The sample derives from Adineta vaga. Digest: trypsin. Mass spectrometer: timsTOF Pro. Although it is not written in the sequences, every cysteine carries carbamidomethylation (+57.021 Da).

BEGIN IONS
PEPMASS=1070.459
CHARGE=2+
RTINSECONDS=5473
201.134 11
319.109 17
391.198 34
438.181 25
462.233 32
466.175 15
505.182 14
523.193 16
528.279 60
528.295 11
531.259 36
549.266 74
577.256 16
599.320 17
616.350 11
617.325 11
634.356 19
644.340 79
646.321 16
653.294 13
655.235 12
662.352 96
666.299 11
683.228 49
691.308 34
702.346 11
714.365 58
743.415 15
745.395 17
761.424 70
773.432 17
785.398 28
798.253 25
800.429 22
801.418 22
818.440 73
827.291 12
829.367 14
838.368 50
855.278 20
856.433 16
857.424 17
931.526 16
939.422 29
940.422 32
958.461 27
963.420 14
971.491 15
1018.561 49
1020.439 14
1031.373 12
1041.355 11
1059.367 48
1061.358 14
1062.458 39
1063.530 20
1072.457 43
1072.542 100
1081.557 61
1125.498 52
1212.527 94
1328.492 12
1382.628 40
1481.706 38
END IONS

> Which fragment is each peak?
[(528.279, "y4+"), (714.365, "y5+ +W"), (785.398, "y6+ +A"), (856.433, "y7+ +A"), (1081.557, "y9+ +PQ"), (319.109, "b3+ +TCG"), (466.175, "b4+ +F"), (523.193, "b5+ +G"), (683.228, "b6+ +C"), (798.253, "b7+ +N(deam)"), (855.278, "b8+ +G"), (1059.367, "b10+ +GF"), (1063.530, "y9-H2O+"), (829.367, "y15-NH3++"), (505.182, "b5-H2O+"), (1041.355, "b10-H2O+"), (438.181, "a4+"), (655.235, "a6+"), (1031.373, "a10+")]

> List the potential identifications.
TCGFGCN(deam)GGFPQAAWSFFK [firm]

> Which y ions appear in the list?
y4, y5, y6, y7 and y9.

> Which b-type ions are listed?
b3, b4, b5, b6, b7, b8 and b10.

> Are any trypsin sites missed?
The peptide contains none.

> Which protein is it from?
Cathepsin B-like cysteine proteinase (EDS130_LOCUS31565, A0A815F5H3, Adineta ricciae), residues 150 to 168 (not unique: other genes encoding it, 1).